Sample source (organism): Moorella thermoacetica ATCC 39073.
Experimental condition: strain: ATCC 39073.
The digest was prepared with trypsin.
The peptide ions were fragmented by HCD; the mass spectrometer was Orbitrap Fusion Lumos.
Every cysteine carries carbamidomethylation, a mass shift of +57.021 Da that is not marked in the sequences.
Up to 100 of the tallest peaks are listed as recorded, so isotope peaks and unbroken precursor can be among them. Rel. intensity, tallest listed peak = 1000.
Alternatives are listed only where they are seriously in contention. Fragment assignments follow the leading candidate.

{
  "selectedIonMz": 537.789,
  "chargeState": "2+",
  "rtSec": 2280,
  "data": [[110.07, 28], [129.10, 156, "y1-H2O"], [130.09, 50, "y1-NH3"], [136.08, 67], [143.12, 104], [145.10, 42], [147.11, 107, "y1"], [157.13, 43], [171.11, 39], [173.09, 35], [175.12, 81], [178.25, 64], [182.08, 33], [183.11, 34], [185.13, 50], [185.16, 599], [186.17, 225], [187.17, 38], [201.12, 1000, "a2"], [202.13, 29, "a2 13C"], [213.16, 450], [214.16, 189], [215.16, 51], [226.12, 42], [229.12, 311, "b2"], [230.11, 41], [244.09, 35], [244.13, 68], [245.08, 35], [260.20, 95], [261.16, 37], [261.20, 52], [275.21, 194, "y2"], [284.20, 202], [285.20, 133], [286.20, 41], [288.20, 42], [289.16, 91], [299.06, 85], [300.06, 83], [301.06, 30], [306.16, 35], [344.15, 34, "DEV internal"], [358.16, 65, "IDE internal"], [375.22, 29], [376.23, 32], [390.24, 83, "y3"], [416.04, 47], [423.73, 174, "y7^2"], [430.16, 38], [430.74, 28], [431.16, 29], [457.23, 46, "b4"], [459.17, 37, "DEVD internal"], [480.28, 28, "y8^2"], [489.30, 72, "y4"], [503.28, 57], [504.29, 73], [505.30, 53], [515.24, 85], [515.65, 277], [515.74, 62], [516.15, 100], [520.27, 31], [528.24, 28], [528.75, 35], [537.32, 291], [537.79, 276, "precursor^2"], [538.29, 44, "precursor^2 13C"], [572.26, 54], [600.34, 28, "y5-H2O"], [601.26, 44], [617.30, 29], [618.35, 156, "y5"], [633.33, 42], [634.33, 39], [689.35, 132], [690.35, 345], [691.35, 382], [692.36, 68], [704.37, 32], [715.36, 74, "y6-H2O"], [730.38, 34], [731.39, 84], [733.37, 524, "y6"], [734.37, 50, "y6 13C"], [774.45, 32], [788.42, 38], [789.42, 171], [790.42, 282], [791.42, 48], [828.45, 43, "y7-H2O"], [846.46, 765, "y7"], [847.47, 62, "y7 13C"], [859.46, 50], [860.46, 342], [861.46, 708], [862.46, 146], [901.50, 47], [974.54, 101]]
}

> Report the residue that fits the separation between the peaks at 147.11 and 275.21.
For a gap of 128.10, the match is lysine (K), with residue mass 128.09.

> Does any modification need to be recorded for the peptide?
Modifications to report: none.

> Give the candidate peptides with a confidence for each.
DIIDEVDKK
Estimated confidence: very high
Competing matches: none
Probable co-eluting peptide: VLAVGEGADLK, charge 2, m/z 536.31; its peaks: b2 (213.16), y2 (260.20), b3 (284.20), y3 (375.22), y5 (503.28), y7 (689.35), y8 (788.42), y9 (859.46)